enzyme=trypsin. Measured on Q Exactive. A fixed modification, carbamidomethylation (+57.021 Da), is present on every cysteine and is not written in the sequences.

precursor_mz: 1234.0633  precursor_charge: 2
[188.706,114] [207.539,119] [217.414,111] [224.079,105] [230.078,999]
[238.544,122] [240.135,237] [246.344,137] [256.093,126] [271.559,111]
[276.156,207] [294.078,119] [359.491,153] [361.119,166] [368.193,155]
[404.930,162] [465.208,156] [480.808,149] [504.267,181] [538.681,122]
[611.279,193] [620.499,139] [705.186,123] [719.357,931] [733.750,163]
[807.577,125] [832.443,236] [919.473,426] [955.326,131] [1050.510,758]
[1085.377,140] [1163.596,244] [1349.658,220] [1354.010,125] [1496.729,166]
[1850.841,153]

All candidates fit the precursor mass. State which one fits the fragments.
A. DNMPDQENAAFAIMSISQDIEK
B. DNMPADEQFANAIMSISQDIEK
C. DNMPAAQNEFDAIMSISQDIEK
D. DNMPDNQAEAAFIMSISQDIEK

C; DNMPAAQNEFDAIMSISQDIEK.

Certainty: 0.99
Explained peaks:
b2 230.078
int PAA 240.135
y2 276.156
b3 361.119
int PAAQ 368.193
y4 504.267
int PAAQNE 611.279
y6 719.357
y7 832.443
y8 919.473
y9 1050.510
y10 1163.596
y12 1349.658
y13 1496.729
y16-NH3 1850.841